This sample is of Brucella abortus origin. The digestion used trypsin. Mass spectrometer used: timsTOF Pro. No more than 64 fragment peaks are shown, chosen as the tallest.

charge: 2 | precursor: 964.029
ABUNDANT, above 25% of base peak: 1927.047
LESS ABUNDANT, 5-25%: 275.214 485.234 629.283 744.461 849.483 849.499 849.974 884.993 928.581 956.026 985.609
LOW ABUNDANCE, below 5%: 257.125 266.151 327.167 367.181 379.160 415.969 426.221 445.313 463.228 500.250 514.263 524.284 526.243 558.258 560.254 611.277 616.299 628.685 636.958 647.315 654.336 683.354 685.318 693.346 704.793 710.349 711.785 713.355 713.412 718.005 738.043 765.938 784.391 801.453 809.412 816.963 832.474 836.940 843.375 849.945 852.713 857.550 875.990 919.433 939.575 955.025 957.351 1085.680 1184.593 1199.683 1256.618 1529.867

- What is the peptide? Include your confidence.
  SAAPASGSVDVGAILDAAVKK - 99%

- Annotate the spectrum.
  parent 1927.05
y10 985.61
y7 744.46
y19++ 884.99
y18++ 849.48
y9 928.58
b8 629.28
b6 485.23
b10 843.38
y8 857.55
b4 327.17
y12 1199.68
y16 1529.87
parent-H2O++ 955.03
y4 445.31
y19-H2O++ 875.99
b9-H2O 710.35
y15-NH3++ 713.41
b8-H2O 611.28